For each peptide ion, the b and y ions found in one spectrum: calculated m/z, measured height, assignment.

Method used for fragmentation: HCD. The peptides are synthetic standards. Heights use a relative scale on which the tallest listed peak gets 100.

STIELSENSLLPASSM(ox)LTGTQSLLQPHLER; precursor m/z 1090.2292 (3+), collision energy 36
175.119 13 y1
189.087 18 b2
302.171 8 b3
304.162 8 y2
417.246 7 y3
431.214 25 b4
544.298 5 b5
554.305 8 y4
651.357 100 y5
779.416 24 y6
892.500 21 y7
1005.584 13 y8
1041.536 8 y19++
1092.616 20 y9
1220.675 14 y10
1321.722 10 y11
1378.744 36 y12
1479.791 28 y13
1592.875 13 y14

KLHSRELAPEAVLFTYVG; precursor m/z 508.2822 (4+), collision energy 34
175.108 19 y2
242.186 3 b2
376.214 27 b6++
432.756 3 b7++
468.275 24 b8++
482.281 4 b13+++
516.801 4 b9++
564.986 7 b15+++
581.322 31 b10++
616.841 90 b11++
666.375 100 b12++
722.917 58 b13++
751.421 19 b6
796.451 12 b14++
846.975 9 b15++
864.505 3 b7
935.542 9 b8
1232.675 3 b11
1331.743 1 b12

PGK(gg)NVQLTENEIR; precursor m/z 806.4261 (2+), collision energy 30
175.119 20 y1
288.203 27 y2
397.219 40 b3
417.246 7 y3
511.262 27 b4
531.289 19 y4
610.331 38 b5
660.331 21 y5
729.389 11 y11++
738.389 13 b6
757.900 11 y12++
761.379 59 y6
851.473 13 b7
874.463 63 y7
1002.521 100 y8
1101.590 52 y9
1215.633 56 y10
1324.649 7 b11
1514.792 7 y12

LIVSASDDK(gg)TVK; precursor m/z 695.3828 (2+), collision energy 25
147.113 5 y1
227.175 87 b2
246.181 2 y2
326.244 20 b3
347.229 3 y3
413.276 8 b4
453.730 1 y7++
484.313 4 b5
489.249 8 y8++
532.765 17 y9++
571.345 1 b6
582.299 84 y10++
589.367 6 y4
638.841 10 y11++
686.372 13 b7
704.394 7 y5
801.399 2 b8
819.421 13 y6
906.453 51 y7
977.490 36 y8
1043.537 1 b9
1064.522 100 y9
1144.584 1 b10
1163.590 90 y10
1243.653 3 b11
1276.674 1 y11

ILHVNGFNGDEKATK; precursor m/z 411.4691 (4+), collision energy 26
147.113 20 y1
224.150 3 y4++
227.175 2 b2
248.160 13 y2
288.671 21 y5++
289.176 8 b5++
319.198 19 y3
337.170 1 y9+++
346.185 4 y6++
364.234 26 b3
374.695 30 y7++
431.717 46 y8++
447.293 7 y4
448.243 4 b8++
463.303 6 b4
472.900 44 y13+++
476.754 1 b9++
505.251 35 y9++
510.595 100 y14+++
533.762 19 y10++
534.267 10 b10++
576.335 17 y5
577.346 6 b5
590.783 19 y11++
634.367 20 b6
640.318 39 y12++
691.362 9 y6
708.847 4 y13++
748.384 35 y7
765.389 1 y14++
781.436 5 b7
862.427 22 y8
1066.516 3 y10
1067.527 2 b10

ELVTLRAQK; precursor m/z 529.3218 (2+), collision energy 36
147.113 12 y1
243.134 51 b2
275.171 2 y2
342.202 3 b3
346.208 5 y3
358.724 12 y6++
408.259 16 y7++
443.250 1 b4
464.801 5 y8++
502.310 14 y4
615.394 26 y5
712.435 3 b6
716.441 100 y6
783.472 2 b7
815.510 70 y7
911.531 5 b8
928.594 2 y8

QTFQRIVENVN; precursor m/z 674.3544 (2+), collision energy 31
133.061 96 y1
230.114 23 b2
232.129 38 y2
346.172 7 y3
437.251 7 b7++
475.215 9 y4
501.772 19 b8++
558.793 26 b9++
608.328 11 b10++
661.342 22 b5
774.426 22 b6
843.468 12 y7
873.494 70 b7
971.527 9 y8
1002.537 77 b8
1116.580 100 b9
1118.595 43 y9
1215.648 20 b10
1219.643 8 y10

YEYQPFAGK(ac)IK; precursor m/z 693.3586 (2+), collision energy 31
147.113 2 y1
260.197 2 y2
293.113 55 b2
401.745 7 y7++
430.302 3 y3
456.177 10 b3
487.324 10 y4
558.361 10 y5
584.235 2 b4
705.429 6 y6
802.482 100 y7
930.541 4 y8
1093.604 11 y9
1222.647 1 y10

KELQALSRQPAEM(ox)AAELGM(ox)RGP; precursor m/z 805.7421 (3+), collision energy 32
116.071 25 y1
173.092 50 y2
258.145 62 b2
329.193 25 y3
371.229 62 b3
463.775 25 b8++
476.229 12 y4
527.804 38 b9++
533.250 62 y5
570.325 25 b5
611.849 25 b11++
646.334 62 y6
676.370 62 b12++
749.888 50 b13++
775.377 62 y7
785.406 100 b14++
820.925 38 b15++
823.393 25 y15++
846.414 50 y8
866.909 38 y16++
885.446 38 b16++
917.451 38 y9
923.451 62 y17++
1022.999 50 y19++
1054.600 25 b9
1079.541 62 y20++
1144.062 25 y21++

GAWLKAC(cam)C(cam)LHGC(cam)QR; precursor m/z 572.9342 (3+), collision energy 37
129.066 16 b2
175.119 45 y1
303.178 5 y2
315.145 36 b3
329.148 18 y5++
428.229 5 b4
463.208 12 y3
465.705 5 y7++
520.230 100 y4
545.721 26 y8++
581.239 42 y9++
645.287 63 y10++
657.289 79 y5
701.829 22 y11++
770.373 31 y6
930.403 23 y7
1090.434 19 y8
1161.471 25 y9

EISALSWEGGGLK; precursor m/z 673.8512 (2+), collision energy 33
147.113 8 y1
243.134 21 b2
260.197 2 y2
317.218 4 y3
330.166 6 b3
374.240 7 y4
401.203 13 b4
431.261 34 y5
514.287 2 b5
560.304 25 y6
746.383 35 y7
833.415 100 y8
946.499 39 y9
1017.536 16 y10
1104.568 60 y11

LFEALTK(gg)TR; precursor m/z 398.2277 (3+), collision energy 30
175.119 15 y1
259.656 2 y3++
261.160 27 b2
276.167 52 y2
310.180 11 y4++
366.722 7 y5++
390.202 14 b3
402.240 1 y6++
461.239 6 b4
518.305 53 y3
574.324 4 b5
619.352 100 y4
732.436 38 y5
803.473 48 y6
932.516 7 y7

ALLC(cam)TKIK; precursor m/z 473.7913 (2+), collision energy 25
147.113 9 y1
185.128 41 b2
260.197 4 y2
298.213 8 b3
325.189 1 y5++
381.731 58 y6++
388.292 3 y3
438.273 24 y7++
489.340 13 y4
559.291 2 b5
649.370 57 y5
687.386 3 b6
762.454 100 y6
800.470 11 b7
875.538 2 y7